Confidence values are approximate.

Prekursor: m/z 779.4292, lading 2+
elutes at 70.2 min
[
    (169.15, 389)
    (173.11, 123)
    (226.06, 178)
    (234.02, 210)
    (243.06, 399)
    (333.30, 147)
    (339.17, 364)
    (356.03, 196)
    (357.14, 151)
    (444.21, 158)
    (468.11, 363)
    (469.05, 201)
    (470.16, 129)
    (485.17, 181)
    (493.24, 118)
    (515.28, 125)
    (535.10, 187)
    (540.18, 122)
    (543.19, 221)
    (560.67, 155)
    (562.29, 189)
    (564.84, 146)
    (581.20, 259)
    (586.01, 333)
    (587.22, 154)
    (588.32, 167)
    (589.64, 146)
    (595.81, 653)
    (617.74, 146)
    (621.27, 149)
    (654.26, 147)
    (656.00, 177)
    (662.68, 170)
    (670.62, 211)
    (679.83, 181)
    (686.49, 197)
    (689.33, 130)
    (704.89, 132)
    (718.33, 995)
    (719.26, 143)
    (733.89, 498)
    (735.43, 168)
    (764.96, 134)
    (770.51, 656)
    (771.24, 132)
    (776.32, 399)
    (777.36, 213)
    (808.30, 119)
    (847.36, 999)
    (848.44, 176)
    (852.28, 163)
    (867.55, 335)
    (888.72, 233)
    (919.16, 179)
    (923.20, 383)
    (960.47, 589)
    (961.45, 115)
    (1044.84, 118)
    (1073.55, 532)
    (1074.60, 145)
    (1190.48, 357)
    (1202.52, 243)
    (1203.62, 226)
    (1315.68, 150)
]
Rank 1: QNLELIASENIVSK
P(correct): 99%
Modified residues: none
Molecular formula: C67H116N18O24
Calculated mass: 1556.8410 Da
Precursor mass error: +1.8 ppm
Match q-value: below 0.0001
From protein: Serine hydroxymethyltransferase (glyA, D6GS73)
Residues: 20-33
Measured neutral mass: 1556.844 Da
Order not shown by the fragments: Q1-N2, E9-V12, S13-K14
Identified fragments: b2-NH3 226.06, y2 234.02, b2 243.06, b3-NH3 339.17, b3 356.03, b4-NH3 468.11, b4 485.17, y5-NH3 543.19, b5-NH3 581.20, y6 689.33, parent-H2O 2+ 770.51, y7 776.32, y7 13C 777.36, y8 847.36, y8 13C 848.44, b8-NH3 852.28, y9 960.47, y9 13C 961.45, y10 1073.55, y10 13C 1074.60, y11 1202.52, y11 13C 1203.62, y12 1315.68

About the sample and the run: Species of origin: Filifactor alocis. Sample conditions: material: cells; medium: fastidious anaerobe agar; time: 3 days; extract: tryptic digest (PreOmics iST). Digestion of the proteins employed trypsin. How were the spectra acquired? On Orbitrap Fusion, using HCD. Fragment tolerance: 0.5 m/z.